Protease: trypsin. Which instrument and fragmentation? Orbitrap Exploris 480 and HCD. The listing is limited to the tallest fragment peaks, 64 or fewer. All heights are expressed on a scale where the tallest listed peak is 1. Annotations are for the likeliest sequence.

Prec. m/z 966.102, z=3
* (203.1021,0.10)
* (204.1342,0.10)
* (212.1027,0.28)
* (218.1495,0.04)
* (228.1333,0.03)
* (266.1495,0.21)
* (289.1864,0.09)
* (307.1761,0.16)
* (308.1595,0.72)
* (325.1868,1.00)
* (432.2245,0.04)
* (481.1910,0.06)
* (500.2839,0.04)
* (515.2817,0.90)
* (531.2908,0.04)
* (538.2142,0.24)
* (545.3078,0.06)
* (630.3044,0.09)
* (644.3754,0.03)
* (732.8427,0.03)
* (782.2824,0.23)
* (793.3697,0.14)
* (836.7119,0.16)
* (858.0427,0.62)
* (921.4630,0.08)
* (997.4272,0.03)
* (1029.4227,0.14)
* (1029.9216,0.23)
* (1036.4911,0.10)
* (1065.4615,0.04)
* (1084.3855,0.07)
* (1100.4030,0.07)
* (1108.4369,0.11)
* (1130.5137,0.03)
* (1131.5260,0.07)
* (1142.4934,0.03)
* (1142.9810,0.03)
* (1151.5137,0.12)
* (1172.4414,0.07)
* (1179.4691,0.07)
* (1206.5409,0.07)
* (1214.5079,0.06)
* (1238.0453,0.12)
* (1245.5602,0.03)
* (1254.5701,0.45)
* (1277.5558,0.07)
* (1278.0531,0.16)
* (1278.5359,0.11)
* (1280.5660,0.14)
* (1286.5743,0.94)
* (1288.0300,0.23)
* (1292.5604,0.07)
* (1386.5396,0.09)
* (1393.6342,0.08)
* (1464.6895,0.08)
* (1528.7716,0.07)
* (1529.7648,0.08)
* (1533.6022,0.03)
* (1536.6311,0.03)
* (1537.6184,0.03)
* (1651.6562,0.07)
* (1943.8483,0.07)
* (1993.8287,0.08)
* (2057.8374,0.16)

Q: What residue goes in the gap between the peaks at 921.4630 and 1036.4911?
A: A difference of 115.0281 is observed; it matches aspartate (D), residue mass 115.0269.

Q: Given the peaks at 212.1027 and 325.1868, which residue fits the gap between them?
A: They sit 113.0841 apart, and that matches leucine or isoleucine (L/I) (residue mass 113.0841).

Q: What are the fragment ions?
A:
* 218.1495 = y2 +AK
* 289.1864 = y3 +A
* 515.2817 = y5 +PE
* 630.3044 = y6 +D
* 793.3697 = y7 +Y
* 921.4630 = y8 +K
* 1036.4911 = y9 +D
* 1151.5137 = y10 +D
* 1280.5660 = y11 +E
* 1393.6342 = y12 +I
* 1464.6895 = y13 +A
* 732.8427 = y13^2
* 1943.8483 = y17
* 1065.4615 = y18^2 +W
* 1238.0453 = y21^2 +PTM[+15.9949]
* 1286.5743 = y22^2 +P
* 858.0427 = y22^3
* 212.1027 = b2 +NP
* 325.1868 = b3 +I
* 1277.5558 = y22-H2O^2
* 1278.0531 = y22-NH3^2
* 307.1761 = b3-H2O
* 308.1595 = b3-NH3

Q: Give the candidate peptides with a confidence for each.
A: NPIPPTM[+15.9949]WSYNDAIEDDKYDPEAAK
Match probability: 99%
Runners-up: none found